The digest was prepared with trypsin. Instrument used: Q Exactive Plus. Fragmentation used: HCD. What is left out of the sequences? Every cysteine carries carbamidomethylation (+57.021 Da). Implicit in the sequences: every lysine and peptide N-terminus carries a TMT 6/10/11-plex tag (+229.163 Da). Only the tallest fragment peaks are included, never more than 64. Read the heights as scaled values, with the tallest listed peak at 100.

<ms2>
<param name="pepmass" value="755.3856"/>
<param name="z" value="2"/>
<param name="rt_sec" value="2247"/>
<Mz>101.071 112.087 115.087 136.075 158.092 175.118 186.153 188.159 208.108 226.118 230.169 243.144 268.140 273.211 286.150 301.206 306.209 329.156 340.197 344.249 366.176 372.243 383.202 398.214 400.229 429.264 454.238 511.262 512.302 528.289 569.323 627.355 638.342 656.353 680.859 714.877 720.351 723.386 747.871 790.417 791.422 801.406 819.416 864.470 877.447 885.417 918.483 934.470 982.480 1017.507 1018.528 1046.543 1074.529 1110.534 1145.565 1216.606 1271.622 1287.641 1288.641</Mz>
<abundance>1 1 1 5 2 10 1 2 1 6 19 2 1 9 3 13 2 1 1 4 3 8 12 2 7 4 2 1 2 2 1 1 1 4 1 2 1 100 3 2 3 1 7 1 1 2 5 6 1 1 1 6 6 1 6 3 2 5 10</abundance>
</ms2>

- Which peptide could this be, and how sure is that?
  AAGM(ox)GSYVQPQR (firm)

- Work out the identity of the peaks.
  imm(Q) (101.071); imm(R-NH3) (112.087); imm(Y) (136.075); y1-NH3 (158.092); y1 (175.118); tag ion (230.169); a1 (273.211); y2-NH3 (286.150); b1 (301.206); a2 (344.249); b2 (372.243); y3-NH3 (383.202); y3 (400.229); b3 (429.264); y4-NH3 (511.262); b4-CH4SO (512.302); y4 (528.289); b5-CH4SO (569.323); y5 (627.355); b6-CH4SO (656.353); b6 (720.351); prec-CH4SO++ (723.386); y6 (790.417); b7-CH4SO (819.416); y7 (877.447); b8-CH4SO (918.483); y8 (934.470); b8 (982.480); y9-CH4SO (1017.507); b9-CH4SO (1046.543); y10-CH4SO (1074.529); b9 (1110.534); y11-CH4SO (1145.565)

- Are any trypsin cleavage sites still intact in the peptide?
  None.

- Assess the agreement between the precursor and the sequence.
  The theoretical value, m/z 755.3877, yields a relative error of -2.8 ppm.

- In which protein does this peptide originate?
  Zinc finger protein 593 (Znf593, Q9DB42), residues 105 to 116; it is shared, with other genes numbering 1.

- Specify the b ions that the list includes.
  b1, b2, b3, b6, b8 and b9.